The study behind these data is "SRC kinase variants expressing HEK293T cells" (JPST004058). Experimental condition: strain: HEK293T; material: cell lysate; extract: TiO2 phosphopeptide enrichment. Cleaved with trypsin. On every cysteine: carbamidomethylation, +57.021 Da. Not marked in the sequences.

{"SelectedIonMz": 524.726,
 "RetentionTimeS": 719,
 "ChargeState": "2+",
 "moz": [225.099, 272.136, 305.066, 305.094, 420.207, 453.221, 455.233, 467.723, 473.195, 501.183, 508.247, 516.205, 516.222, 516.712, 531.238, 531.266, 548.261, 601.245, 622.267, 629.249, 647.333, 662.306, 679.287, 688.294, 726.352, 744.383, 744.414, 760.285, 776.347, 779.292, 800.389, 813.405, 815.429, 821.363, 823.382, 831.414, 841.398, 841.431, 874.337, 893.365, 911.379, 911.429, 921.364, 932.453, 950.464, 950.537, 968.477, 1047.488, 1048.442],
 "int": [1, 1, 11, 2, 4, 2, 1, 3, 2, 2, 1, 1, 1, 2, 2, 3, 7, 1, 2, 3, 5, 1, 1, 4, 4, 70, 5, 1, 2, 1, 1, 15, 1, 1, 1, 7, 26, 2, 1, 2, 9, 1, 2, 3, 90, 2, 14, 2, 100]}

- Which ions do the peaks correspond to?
  y2-NH3 272.136, b2 305.066, y3 420.207, a4 473.195, b4 501.183, p-NH3++ 516.205, y4-NH3 531.238, b5-H3PO4 531.266, y4 548.261, b5 629.249, y5 647.333, b6-H3PO4 662.306, y6 744.383, b6 760.285, b7-H3PO4 776.347, y7-H3PO4 813.405, b7 874.337, y7-H2O 893.365, y7 911.379, p 1048.442

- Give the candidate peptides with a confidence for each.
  {"HS[Phospho]PVQMNR": "99%"}

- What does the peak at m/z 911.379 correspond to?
  m/z 911.379 is identified as y7, representing the last 7 residues (SPVQMNR), charge 1+.